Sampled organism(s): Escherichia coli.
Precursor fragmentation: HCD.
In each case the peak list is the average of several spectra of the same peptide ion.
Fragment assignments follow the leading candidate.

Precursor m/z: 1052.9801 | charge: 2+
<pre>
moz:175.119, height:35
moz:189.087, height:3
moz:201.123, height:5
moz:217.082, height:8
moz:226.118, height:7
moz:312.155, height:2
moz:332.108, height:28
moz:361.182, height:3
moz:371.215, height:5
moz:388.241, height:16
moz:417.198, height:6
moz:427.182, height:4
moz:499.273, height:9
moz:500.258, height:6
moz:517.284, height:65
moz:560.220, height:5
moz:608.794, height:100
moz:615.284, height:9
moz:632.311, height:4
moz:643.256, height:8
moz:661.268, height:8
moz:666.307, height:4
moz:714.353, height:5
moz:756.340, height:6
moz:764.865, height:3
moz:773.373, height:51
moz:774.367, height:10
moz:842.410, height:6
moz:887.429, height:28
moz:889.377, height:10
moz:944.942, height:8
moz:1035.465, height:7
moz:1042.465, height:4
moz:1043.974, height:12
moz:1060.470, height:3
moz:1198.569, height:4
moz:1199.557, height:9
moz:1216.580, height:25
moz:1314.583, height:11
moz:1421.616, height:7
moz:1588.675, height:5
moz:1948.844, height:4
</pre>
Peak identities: y1 (175.119); a2 (189.087); b2 (217.082); b3 (332.108); y3-NH3 (371.215); y3 (388.241); b4-H2O (427.182); y4-H2O (499.273); y4-NH3 (500.258); y4 (517.284); b5 (560.220); y10 2+ (608.794); y5-NH3 (615.284); y5 (632.311); b6-H2O (643.256); b6 (661.268); y11 2+ (666.307); y6-NH3 (714.353); b7-H2O (756.340); y13-NH3 2+ (764.865); y13 2+ (773.373); y7-NH3 (842.410); y15 2+ (887.429); b8 (889.377); y16 2+ (944.942); precursor-H2O 2+ (1043.974); y10-H2O (1198.569); y10-NH3 (1199.557); y10 (1216.580); y11-NH3 (1314.583); b14 (1588.675)
Putative IDs: {"SEDIDTIDGNWQVDEGRR": 0.99}
Modifications: none | Chemical formula: C86H133N27O35 | Stretches of unproven order: S1-E2, I4-D5, G9-V13, G16-R17